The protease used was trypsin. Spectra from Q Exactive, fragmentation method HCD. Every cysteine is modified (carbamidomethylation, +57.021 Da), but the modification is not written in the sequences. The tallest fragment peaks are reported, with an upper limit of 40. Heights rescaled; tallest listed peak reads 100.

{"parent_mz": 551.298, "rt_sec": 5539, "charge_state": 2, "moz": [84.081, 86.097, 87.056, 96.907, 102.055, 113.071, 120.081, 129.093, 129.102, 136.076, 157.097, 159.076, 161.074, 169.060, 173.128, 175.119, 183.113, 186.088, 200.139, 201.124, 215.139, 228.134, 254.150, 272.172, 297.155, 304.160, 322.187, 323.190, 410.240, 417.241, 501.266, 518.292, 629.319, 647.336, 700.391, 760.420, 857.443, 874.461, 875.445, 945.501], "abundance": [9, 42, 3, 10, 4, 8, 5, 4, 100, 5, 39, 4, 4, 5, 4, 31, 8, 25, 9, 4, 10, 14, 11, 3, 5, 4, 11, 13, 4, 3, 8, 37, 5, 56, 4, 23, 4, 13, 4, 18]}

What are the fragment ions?
175.12 = y1, 304.16 = y2, 417.24 = y3, 518.29 = y4, 647.34 = y5, 760.42 = y6, 874.46 = y7, 945.50 = y8, 157.10 = b2, 228.13 = b3, 501.27 = y4-NH3, 629.32 = y5-H2O, 857.44 = y7-NH3, 129.10 = a2, 200.14 = a3, 186.09 = int(AN), 215.14 = int(TL), 86.10 = imm L/I, 87.06 = imm N, 102.06 = imm E

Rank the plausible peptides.
GVANIETLER, probability 99%